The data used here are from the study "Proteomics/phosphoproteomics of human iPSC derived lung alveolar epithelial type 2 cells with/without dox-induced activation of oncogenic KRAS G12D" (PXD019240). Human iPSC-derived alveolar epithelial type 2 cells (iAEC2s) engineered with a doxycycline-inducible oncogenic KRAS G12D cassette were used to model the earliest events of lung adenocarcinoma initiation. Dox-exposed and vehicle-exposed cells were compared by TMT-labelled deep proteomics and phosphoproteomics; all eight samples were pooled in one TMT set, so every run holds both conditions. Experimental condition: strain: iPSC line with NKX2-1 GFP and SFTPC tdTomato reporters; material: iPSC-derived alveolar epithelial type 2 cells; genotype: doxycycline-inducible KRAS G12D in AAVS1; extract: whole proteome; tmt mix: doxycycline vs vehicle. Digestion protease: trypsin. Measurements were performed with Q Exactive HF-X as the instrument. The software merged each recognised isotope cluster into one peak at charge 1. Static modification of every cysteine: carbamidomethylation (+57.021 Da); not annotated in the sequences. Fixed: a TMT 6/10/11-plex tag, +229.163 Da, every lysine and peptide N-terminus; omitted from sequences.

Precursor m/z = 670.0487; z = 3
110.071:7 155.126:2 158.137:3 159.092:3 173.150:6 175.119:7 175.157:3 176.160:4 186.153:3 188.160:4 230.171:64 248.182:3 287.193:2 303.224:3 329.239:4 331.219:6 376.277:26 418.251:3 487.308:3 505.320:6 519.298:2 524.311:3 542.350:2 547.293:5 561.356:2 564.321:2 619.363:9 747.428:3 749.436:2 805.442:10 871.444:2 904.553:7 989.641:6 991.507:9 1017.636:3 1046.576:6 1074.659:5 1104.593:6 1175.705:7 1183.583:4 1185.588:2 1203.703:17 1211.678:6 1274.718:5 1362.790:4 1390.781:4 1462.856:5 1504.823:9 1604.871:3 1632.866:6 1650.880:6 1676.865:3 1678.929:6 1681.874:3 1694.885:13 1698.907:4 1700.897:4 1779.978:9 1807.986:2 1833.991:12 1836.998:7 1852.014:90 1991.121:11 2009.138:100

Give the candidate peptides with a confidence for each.
TSEKLGEWNEK
Confidence in the match: very strong

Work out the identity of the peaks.
230.171 [intact tag] | 376.277 [y_1] | 1203.703 [b_7] | 805.442 [y_4] | 619.363 [y_3] | 991.507 [y_6] | 904.553 [b_4] | 1175.705 [a_7] | 1632.866 [b_10] | 505.320 [y_2] | 331.219 [b_1] | 989.641 [a_5] | 1104.593 [y_7] | 1074.659 [b_6] | 547.293 [b_3] | 303.224 [a_1] | 1604.871 [a_10] | 159.092 [immonium W] | 1017.636 [b_5] | 487.308 [y_2-H2O] | 418.251 [b_2] | 519.298 [a_3]

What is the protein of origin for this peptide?
Tumor protein D54 (TPD52L2, O43399), residues 109 to 119.

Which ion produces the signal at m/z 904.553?
You are looking at b_4 at m/z 904.553, which corresponds to the first 4 residues (TSEK), charge 1+.

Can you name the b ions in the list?
b1, b2, b3, b4, b5, b6, b7 and b10.